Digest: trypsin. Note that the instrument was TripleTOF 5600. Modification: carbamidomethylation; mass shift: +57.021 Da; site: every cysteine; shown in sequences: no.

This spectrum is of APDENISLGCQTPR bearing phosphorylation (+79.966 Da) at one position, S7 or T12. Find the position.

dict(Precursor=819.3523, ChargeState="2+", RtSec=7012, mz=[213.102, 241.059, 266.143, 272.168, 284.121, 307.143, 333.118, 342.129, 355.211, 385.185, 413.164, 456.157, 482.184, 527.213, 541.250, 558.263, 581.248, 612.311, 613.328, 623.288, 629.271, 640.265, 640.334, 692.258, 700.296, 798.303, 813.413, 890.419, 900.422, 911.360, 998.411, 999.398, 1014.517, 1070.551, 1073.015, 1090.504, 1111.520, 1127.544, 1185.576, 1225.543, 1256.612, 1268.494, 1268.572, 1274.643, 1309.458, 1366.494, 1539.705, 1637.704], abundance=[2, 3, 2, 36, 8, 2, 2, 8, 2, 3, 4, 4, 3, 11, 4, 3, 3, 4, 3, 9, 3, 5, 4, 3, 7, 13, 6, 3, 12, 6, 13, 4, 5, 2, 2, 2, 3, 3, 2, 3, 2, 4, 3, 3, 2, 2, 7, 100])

The position is T12, as in APDENISLGCQT(+79.97)PR. The modification must be on T12, not on S7, to fit y(4) at 581.248 and y(6) at 798.303.

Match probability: 0.99
Assigned peaks:
| m/z | ion |
|---|---|
| 272.168 | y(2) |
| 581.248 | y(4) |
| 798.303 | y(6) |
| 998.411 | y(8) |
| 1225.543 | y(10) |
| 284.121 | b(3) |
| 413.164 | b(4) |
| 527.213 | b(5) |
| 355.211 | y(3)-H3PO4 |
| 813.413 | y(7)-H3PO4 |
| 900.422 | y(8)-H3PO4 |
| 1127.544 | y(10)-H3PO4 |
| 1256.612 | y(11)-H3PO4 |
| 1268.572 | b(12)-H3PO4 |
| 1637.704 | parent |
| 342.129 | int PDE |